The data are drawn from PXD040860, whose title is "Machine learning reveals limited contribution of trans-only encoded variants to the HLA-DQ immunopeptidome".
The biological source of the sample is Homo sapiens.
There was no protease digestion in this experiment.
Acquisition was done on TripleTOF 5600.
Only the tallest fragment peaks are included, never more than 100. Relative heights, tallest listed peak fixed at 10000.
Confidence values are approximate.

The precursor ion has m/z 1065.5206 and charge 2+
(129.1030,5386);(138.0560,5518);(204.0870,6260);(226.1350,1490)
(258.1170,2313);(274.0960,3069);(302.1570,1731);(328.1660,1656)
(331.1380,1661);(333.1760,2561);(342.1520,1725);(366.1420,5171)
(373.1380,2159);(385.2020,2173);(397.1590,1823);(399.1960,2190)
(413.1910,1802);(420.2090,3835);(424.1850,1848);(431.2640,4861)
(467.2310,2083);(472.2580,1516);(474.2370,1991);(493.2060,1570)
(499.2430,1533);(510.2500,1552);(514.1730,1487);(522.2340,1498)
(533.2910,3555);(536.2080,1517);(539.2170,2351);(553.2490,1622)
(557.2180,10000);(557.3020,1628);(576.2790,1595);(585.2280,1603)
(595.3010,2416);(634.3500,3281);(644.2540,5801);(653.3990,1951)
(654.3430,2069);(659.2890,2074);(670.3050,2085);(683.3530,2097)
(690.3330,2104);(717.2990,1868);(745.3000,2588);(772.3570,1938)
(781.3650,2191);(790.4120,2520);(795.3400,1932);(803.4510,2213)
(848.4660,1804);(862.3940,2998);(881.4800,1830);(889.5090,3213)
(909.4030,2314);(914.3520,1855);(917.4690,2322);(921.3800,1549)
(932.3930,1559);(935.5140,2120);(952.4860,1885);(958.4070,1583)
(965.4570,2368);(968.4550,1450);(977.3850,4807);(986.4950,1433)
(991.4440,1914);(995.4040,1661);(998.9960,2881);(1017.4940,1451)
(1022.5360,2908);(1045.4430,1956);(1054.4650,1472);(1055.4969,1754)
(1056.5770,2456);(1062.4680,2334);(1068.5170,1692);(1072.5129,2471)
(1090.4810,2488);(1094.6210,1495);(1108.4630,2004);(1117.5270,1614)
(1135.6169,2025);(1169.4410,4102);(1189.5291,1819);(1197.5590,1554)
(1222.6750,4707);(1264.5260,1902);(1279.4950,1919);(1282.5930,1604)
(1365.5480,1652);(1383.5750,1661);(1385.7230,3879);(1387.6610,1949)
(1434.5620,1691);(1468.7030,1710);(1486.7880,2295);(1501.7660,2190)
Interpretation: (pyro)-QDSKDSTYSLSSTLTLSKAD [0.90]
Formula: C89H144N22O38; Theoretical neutral mass: 2129.0012 Da; Error: +11.9 ppm; Measured neutral mass: 2129.027 Da
Peak assignments:
ion	m/z
b5	557.22
b6	644.25
b9-H2O	977.39
y12	1222.68
y13	1385.72
y4	420.21
y5	533.29
y6	634.35
y10	1022.54
b19++	999.00
b7	745.30
y3	333.18
b10-H2O	1090.48
b5-H2O	539.22
y9-H2O	917.47
y14	1486.79
y9	935.51
y11	1135.62
b10	1108.46
b12-H2O	1264.53
y18++	952.49
a7	717.30
b4-H2O	424.19
y8	848.47
y14-H2O	1468.70
b9	995.40
b13	1383.58
b13-H2O	1365.55